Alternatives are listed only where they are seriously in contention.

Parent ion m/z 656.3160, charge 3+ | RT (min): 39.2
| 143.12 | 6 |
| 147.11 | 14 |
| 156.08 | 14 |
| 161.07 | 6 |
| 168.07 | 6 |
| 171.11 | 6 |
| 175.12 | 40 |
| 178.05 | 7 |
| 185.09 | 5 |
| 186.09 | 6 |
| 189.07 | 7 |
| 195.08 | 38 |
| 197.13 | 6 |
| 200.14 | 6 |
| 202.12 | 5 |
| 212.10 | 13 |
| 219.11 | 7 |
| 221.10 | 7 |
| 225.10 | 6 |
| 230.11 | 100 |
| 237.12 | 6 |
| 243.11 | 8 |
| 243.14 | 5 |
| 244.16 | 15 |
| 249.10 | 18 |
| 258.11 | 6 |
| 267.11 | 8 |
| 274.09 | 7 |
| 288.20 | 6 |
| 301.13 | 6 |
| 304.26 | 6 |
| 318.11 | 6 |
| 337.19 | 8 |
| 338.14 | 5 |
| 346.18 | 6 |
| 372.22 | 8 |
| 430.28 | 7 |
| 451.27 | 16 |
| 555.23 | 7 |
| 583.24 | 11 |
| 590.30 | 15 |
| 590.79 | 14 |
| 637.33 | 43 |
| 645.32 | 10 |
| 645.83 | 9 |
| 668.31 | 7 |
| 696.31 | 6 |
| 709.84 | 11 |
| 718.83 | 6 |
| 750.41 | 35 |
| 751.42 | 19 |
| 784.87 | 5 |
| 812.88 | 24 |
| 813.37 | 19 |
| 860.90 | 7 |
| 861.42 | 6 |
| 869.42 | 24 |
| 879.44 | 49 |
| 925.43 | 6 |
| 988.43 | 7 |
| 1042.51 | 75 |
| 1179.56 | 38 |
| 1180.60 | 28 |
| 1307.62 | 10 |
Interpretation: TQLGMEQHYELGEYIR, 99%
Monoisotopic mass: 1965.9255 Da | Mass error: +0.4 ppm | Cleavages seen: 12 of 15 | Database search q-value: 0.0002 | From protein: Prostatic acid phosphatase (ACP3, P15309) | Location: 71-86 | Residues whose order the peaks leave open: T1-Q2, G4-M5, G12-E13
Annotation: 143.12 internal-LG-CO, 161.07 internal-GM-CO, 171.11 internal-LG, 175.12 y1, 189.07 internal-GM, 202.12 a2, 212.10 b2-H2O, 230.11 b2, 258.11 internal-EQ, 288.20 y2, 301.13 internal-HY, 318.11 internal-GME, 451.27 y3, 590.30 y9^2, 637.33 y5, 645.32 y10-H2O^2, 709.84 y11-H2O^2, 718.83 y11^2, 750.41 y6, 812.88 y13^2, 860.90 y14-NH3^2, 869.42 y14^2, 879.44 y7, 925.43 b8, 1042.51 y8, 1179.56 y9, 1307.62 y10

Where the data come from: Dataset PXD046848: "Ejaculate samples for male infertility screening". This one is from Homo sapiens. Sample conditions: material: seminal plasma; clinical group: healthy normozoospermic fertile. The proteins were cleaved with trypsin. What were the spectra measured on? Q Exactive HF.